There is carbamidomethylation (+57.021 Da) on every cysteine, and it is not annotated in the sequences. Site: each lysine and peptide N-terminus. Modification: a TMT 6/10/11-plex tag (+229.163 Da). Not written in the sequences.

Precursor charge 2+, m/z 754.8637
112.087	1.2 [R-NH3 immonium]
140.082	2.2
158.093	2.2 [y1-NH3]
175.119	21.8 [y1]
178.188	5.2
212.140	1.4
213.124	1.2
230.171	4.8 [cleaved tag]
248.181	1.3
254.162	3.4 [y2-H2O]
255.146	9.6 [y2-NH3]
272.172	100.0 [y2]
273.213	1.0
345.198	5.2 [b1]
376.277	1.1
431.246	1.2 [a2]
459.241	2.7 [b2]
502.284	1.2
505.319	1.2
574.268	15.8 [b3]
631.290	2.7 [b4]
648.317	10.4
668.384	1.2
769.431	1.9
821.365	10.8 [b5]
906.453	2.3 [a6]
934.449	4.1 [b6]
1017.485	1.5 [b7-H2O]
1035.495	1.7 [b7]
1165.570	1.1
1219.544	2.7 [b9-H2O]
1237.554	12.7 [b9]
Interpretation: DNDGW(+3.99)LTSDPR (90%)
PTMs: oxidation to kynurenine on W5
Molecular formula: C60[13C]4H98N17[15N]O24
Calculated monoisotopic mass: 1507.7106 Da
Precursor mass error: +1.5 ppm
Share of listed intensity explained: 87%
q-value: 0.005
Protein match: Fibrinogen beta chain (FGB, P02675)
Species: Homo sapiens
Observed mass: 1507.713 Da
Stretches of unproven order: S8-D9

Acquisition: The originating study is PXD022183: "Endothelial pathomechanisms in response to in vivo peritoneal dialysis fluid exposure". The sample under study is from Homo sapiens. Digest: trypsin. Instrument: Q Exactive; fragmentation: HCD.